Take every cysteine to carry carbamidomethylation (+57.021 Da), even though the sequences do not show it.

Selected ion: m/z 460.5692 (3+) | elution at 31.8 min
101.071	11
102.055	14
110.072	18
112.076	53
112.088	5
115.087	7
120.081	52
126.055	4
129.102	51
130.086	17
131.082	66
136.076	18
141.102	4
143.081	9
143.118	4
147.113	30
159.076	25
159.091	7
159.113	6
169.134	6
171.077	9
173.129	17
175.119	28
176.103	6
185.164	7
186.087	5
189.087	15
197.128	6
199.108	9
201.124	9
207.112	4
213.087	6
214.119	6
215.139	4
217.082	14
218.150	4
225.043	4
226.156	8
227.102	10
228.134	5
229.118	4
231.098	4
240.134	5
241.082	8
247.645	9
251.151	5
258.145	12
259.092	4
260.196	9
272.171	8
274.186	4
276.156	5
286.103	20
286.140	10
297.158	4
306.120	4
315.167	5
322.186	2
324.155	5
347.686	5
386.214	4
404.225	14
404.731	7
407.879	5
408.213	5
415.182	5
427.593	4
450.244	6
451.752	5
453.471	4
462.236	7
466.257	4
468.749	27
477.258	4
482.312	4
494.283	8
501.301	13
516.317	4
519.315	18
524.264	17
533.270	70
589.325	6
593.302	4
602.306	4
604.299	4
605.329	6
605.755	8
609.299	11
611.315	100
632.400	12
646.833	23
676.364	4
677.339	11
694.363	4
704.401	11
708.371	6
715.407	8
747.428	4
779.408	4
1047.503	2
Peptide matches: {"SAK[+27.9949]EEIAEYRR": "90%"}
Elemental formula: C58H94N18O21
Monoisotopic mass: 1378.6841 Da
Share of listed intensity explained: 40%
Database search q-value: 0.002
Precursor neutral mass: 1378.686 Da
Ions assigned: 175.12: y1, 494.28: y3, 247.65: y3++, 694.36: y5, 347.69: y5++, 404.23: y6++, 468.75: y7++, 533.27: y8++, 611.32: y9++, 407.88: y9+++, 646.83: y10++, 159.08: b2, 315.17: b3, 477.26: y3-NH3, 677.34: y5-NH3, 524.26: y8-H2O++, 602.31: y9-H2O++, 297.16: b3-H2O, 131.08: a2, 415.18: internal K[+27.9949]EE, 102.06: E immonium, 112.09: R-NH3 immonium, 136.08: Y immonium, 408.21: y9+++ M+1

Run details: Species in the dataset: Homo sapiens and Mus musculus. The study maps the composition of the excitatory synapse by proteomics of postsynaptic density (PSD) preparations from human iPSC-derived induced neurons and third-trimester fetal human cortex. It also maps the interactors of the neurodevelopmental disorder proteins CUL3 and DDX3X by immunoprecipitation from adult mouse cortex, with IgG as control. PSD fractionation (sucrose/Triton/deoxycholate) or antibody immunoprecipitation from cortex lysate; SDS-PAGE, gel slices trypsin-digested, peptides extracted, stage-tip desalting; nanoLC (EASY-nLC1200) on Q Exactive Plus Orbitrap. The sample: strain: hiPSC-derived induced neurons; material: induced neurons; time: 3 weeks; extract: postsynaptic density fraction. The digesting enzyme was trypsin. Fragmentation = HCD.